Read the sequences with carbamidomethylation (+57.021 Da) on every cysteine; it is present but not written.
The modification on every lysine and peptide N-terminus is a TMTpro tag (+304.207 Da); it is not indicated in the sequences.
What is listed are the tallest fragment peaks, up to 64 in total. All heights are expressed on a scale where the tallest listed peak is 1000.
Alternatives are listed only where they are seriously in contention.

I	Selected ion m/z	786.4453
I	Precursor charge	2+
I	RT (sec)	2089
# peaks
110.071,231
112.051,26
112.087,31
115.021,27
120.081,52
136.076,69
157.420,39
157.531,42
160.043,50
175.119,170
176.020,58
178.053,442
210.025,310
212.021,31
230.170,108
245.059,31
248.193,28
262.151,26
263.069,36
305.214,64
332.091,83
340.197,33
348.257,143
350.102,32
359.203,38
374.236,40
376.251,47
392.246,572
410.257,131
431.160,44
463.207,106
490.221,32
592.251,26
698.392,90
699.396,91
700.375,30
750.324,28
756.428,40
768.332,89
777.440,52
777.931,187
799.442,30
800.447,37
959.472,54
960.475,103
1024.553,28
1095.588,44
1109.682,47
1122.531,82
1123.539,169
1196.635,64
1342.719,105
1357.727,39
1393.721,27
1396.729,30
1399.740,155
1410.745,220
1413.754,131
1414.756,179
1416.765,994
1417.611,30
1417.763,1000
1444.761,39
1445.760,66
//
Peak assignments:
* 112.09 = Imm-R-NH3
* 175.12 = y(1)+
* 305.21 = cleaved tag
* 348.26 = a(1)+
* 376.25 = b(1)+
* 463.21 = y(4)+
* 592.25 = y(5)+
* 777.44 = p-H2O++
* 777.93 = p-NH3++
* 1024.55 = y(6)+
* 1095.59 = y(7)+
* 1109.68 = b(5)+
* 1196.64 = y(8)+
Peptide: ATAKEAGCR - 90%
Modified residues: only the fixed ones
Monoisotopic mass: 1570.8747 Da
Matched intensity: 13%
Bond coverage: 6 of 8
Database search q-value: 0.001
Protein's organism: Mus musculus
Measured neutral mass: 1570.876 Da
Residues the ladder does not order: A6-C8

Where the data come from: Organisms in this study: Acyrthosiphon pisum and Mus musculus. Sample details: material: tissue membrane protein fraction (pooled TMT mix of six tissues); tmt channels: kidney, heart, brain, liver, brown adipose tissue, white adipose tissue (2 replicates each), tissue mixture; extract: SDC-ACE enriched de-palmitoylated peptides; method: TMTpro labelling, high pH RP fractionation, Orbitrap Exploris 480, HCD; fraction: high pH fraction 04. Proteins were proteolysed with trypsin. Precursors were fragmented using HCD.